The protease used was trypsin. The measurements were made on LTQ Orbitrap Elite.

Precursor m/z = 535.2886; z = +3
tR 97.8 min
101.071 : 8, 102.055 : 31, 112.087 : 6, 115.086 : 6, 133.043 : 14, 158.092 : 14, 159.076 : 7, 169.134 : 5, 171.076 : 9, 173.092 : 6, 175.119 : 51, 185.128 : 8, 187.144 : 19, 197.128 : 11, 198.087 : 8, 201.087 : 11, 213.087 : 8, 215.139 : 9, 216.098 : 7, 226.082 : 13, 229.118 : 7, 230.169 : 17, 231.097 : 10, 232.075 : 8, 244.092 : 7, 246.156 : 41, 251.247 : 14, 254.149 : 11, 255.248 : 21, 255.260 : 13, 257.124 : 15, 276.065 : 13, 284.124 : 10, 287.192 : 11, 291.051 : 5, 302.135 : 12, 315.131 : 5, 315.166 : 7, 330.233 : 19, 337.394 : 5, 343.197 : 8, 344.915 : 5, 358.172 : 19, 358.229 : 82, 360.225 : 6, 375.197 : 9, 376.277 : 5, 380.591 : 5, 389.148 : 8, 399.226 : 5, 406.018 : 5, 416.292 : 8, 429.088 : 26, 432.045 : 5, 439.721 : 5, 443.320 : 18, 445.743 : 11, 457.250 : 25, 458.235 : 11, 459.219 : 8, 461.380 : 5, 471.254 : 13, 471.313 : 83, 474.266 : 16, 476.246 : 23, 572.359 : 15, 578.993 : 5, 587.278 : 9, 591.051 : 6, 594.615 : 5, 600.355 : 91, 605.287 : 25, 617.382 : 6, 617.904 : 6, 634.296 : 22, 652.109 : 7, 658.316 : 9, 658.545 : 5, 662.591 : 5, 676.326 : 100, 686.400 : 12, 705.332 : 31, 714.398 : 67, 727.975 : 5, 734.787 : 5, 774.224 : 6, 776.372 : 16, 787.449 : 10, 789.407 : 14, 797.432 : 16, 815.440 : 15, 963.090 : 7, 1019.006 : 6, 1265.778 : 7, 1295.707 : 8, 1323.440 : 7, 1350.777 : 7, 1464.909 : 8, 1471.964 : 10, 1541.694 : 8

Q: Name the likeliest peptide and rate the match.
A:
1) (+229.16)-GALENTLAETEAR [near certain]

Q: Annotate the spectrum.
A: imm(E) = 102.06, imm(R-NH3) = 112.09, y1-NH3 = 158.09, int AE-CO = 173.09, y1 = 175.12, int AL = 185.13, int TL-CO = 187.14, int TL-H2O = 197.13, int NT-H2O = 198.09, int AE = 201.09, int ET-H2O = 213.09, int TL = 215.14, int NT = 216.10, int EN-H2O = 226.08, cleaved tag = 230.17, int ET = 231.10, int EN = 244.09, y2 = 246.16, int AET-H2O = 284.12, b1 = 287.19, int AET = 302.14, a2 = 330.23, y3-NH3 = 358.17, b2 = 358.23, y3 = 375.20, a3 = 443.32, y4-H2O = 458.24, y4-NH3 = 459.22, b3 = 471.31, y4 = 476.25, a4 = 572.36, y5-H2O = 587.28, b4 = 600.36, y5 = 605.29, y6-H2O = 658.32, y6 = 676.33, a5 = 686.40, b5 = 714.40, a6 = 787.45, y7 = 789.41, b6-H2O = 797.43, b6 = 815.44

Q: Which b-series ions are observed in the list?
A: b1, b2, b3, b4, b5 and b6.

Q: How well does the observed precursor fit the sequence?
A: The calculated m/z is 535.2878, so the error is +1.5 ppm.